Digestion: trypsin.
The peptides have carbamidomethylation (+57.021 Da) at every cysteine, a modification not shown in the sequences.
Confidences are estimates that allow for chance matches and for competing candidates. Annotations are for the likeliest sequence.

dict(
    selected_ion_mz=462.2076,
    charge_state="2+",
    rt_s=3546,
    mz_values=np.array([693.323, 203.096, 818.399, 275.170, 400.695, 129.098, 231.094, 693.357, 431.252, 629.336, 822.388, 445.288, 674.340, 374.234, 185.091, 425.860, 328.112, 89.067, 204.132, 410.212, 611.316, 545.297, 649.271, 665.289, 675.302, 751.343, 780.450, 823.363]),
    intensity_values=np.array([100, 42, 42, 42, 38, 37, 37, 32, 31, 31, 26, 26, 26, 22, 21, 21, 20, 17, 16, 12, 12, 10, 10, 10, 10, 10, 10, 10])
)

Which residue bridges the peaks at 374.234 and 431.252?
The separation is 57.018, consistent with glycine (G) at residue mass 57.021.

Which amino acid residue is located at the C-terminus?
Lysine, symbol K.

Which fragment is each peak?
204.132 y2 | 231.094 b2 | 275.170 y3 | 328.112 b3-18 | 374.234 y4 | 431.252 y5 | 675.302 y7-18 | 693.323 y7

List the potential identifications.
TEDM[Oxidation]GVAGK
Posterior probability: 0.99

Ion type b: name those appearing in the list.
b2.